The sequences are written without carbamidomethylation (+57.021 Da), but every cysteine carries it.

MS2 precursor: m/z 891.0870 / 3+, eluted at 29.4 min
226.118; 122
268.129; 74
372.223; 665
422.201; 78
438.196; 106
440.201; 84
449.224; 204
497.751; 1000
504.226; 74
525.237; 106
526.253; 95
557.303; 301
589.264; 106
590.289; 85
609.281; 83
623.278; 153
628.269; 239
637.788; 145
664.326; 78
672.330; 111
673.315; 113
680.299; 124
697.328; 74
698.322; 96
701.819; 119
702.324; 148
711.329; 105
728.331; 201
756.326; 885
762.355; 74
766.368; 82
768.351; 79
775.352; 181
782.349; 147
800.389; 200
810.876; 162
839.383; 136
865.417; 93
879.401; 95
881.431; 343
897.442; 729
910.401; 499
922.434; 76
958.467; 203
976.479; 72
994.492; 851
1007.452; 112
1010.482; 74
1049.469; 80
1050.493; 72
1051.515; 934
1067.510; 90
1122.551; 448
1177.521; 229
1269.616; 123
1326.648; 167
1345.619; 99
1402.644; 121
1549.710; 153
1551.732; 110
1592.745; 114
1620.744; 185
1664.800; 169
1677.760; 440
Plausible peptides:
#1 GAP(ox)GDRGEPGPP(ox)GPAGFAGPPGADGQPGAK 0.55
Observed mass: 2670.239 Da
Ion assignments:
m/z 372.223: y(4)
m/z 557.303: y(6)
m/z 672.330: y(7)
m/z 800.389: y(9)
m/z 897.442: y(10)
m/z 449.224: y(10)²⁺
m/z 994.492: y(11)
m/z 497.751: y(11)²⁺
m/z 1051.515: y(12)
m/z 1122.551: y(13)
m/z 1269.616: y(14)
m/z 1326.648: y(15)
m/z 1664.800: y(19)
m/z 881.431: y(20)²⁺
m/z 958.467: y(22)²⁺
m/z 756.326: b(8)
m/z 910.401: b(10)
m/z 1007.452: b(11)
m/z 504.226: b(11)²⁺
m/z 1177.521: b(13)
m/z 589.264: b(13)²⁺
m/z 637.788: b(14)²⁺
m/z 1345.619: b(15)
m/z 673.315: b(15)²⁺
m/z 1402.644: b(16)
m/z 701.819: b(16)²⁺
m/z 1549.710: b(17)
m/z 775.352: b(17)²⁺
m/z 1620.744: b(18)
m/z 810.876: b(18)²⁺
m/z 1677.760: b(19)
m/z 839.383: b(19)²⁺
m/z 976.479: y(11)-H2O
m/z 879.401: b(20)-NH3²⁺
m/z 1049.469: b(24)-NH3²⁺
m/z 728.331: a(8)
m/z 1592.745: a(18)
m/z 226.118: int(QP)
m/z 268.129: int(GPP(ox))
m/z 422.201: int(PGPP(ox)G)
m/z 438.196: int(PPGAD)
m/z 628.269: int(P(ox)GDRGE)
m/z 702.324: b(16)²⁺ 13C

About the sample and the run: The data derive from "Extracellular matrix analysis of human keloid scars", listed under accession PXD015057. Organism: Homo sapiens. Sample details: material: dermis (de-epithelialized skin); extract: 4 M guanidine hydrochloride (integral ECM fraction). The peptides result from digestion with trypsin. The experiment used Q Exactive as its mass spectrometer.